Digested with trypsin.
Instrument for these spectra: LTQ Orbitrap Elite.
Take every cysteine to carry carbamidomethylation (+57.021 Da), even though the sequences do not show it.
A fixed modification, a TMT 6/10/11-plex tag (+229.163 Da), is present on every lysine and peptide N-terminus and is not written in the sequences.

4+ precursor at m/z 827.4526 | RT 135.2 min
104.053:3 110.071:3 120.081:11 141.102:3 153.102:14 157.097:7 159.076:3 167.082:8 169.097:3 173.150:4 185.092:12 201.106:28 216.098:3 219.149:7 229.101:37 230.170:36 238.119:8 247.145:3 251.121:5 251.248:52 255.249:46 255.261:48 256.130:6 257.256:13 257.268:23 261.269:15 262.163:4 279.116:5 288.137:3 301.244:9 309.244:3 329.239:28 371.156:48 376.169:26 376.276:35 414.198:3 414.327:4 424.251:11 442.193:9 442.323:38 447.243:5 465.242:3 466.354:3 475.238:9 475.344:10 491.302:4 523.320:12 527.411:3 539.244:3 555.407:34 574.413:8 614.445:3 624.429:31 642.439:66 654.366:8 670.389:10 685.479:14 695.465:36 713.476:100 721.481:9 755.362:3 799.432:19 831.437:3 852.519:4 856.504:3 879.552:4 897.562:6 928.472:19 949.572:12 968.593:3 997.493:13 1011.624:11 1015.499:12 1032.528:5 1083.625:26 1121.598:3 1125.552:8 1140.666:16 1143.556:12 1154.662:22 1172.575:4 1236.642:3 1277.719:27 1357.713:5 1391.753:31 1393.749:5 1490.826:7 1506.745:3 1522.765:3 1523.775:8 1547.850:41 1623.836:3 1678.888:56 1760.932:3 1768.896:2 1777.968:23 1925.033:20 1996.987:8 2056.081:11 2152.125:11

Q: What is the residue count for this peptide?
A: Residue count: 24.

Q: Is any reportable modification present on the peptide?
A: No, there is none to report.

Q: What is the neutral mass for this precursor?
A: 3305.781 Da, which is the difference m/z − 1.00728 multiplied by 4.

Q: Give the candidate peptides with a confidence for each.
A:
1) VIISAPSADAPMFVMGVNHEKYDK 99%

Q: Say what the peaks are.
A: 713.476 [b5]; 642.439 [b4]; 1678.888 [y10]; 371.156 [internal-PSAD]; 1547.850 [y9]; 442.323 [b2]; 229.101 [internal-PM]; 695.465 [b5-H2O]; 230.170 [intact tag]; 376.276 [y1]; 555.407 [b3]; 624.429 [b4-H2O]; 329.239 [b1]; 201.106 [internal-PM-CO]; 1277.719 [y6]; 376.169 [internal-PMF]; 1083.625 [b9]; 1777.968 [y11]; 1154.662 [b10]; 1925.033 [y12]; 1140.666 [y5]; 685.479 [a5]; 185.092 [internal-PS]; 1011.624 [y4]; 120.081 [immonium F]; 2056.081 [y13]; 301.244 [a1]; 475.238 [internal-PMFV]; 442.193 [internal-PSADA]; 167.082 [internal-PS-H2O]; 238.119 [internal-SAP-H2O]; 654.366 [y3]; 157.097 [internal-GV]; 1490.826 [y8]; 219.149 [internal-FV-CO]; 256.130 [internal-SAP]; 897.562 [b7]; 279.116 [internal-MF]; 251.121 [internal-MF-CO]; 491.302 [y2]; 879.552 [b7-H2O]; 414.327 [a2]; 104.053 [immonium M]; 527.411 [a3]; 247.145 [internal-FV]; 159.076 [internal-SA]; 539.244 [internal-PSADAP]; 831.437 [y10-NH3 2+]; 110.071 [immonium H]; 968.593 [b8]; 288.137 [internal-VMG]; 141.102 [internal-AP-CO]; 169.097 [internal-AP]; 614.445 [a4]; 1760.932 [y11-NH3]